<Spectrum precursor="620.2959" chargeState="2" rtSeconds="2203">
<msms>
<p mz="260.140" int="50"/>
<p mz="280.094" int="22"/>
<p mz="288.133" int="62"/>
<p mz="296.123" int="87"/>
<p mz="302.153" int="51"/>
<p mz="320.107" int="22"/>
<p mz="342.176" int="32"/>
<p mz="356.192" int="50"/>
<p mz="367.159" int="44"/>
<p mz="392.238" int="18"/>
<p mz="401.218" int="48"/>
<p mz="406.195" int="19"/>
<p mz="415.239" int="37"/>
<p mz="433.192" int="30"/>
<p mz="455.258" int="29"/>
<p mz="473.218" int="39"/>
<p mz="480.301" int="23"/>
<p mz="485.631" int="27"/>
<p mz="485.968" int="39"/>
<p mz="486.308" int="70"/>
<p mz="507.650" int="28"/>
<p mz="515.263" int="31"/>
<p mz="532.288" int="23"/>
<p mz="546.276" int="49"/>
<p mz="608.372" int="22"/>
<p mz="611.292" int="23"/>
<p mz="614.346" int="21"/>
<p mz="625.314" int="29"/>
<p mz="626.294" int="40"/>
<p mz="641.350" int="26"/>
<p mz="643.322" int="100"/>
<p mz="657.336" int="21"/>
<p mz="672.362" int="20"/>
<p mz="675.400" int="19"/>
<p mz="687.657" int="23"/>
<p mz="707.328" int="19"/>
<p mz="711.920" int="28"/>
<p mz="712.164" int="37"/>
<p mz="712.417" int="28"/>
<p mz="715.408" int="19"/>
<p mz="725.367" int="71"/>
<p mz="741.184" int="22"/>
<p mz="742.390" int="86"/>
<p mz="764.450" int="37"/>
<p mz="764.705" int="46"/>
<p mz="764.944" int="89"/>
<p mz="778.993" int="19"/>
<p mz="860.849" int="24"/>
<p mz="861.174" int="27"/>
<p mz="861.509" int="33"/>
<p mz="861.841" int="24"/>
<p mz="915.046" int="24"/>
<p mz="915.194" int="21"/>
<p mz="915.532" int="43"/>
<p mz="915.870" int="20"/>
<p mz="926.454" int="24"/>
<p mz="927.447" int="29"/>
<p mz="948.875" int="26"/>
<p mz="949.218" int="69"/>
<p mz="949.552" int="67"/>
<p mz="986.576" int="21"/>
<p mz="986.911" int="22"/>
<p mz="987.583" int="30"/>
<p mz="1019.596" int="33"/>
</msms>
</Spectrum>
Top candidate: TWINQVMAYN (prob. 99%)
PTMs: none
Intensity explained: 40%
Protein's organism: Mus musculus
Precursor neutral mass: 1238.577 Da
Fragment assignments:
  260.140 a_2
  288.133 b_2
  296.123 y_2
  302.153 int VMA
  342.176 int NQV
  356.192 int INQ
  367.159 y_3
  401.218 b_3
  455.258 int INQV
  473.218 int NQVM
  515.263 b_4
  611.292 p-H2O(2+)
  625.314 b_5-H2O
  626.294 b_5-NH3
  643.322 b_5
  725.367 b_6-NH3
  742.390 b_6
  926.454 b_8-H2O
  927.447 b_8-NH3

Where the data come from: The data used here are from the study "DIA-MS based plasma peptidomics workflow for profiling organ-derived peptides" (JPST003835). The specimen is from Mus musculus. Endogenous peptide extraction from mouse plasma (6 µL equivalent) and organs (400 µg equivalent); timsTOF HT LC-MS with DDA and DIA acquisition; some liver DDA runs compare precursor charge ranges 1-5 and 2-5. Conditions of this sample: material: pancreas; extract: endogenous peptide extract. The experiment did not involve protease digestion of the sample. The instrument was timsTOF HT.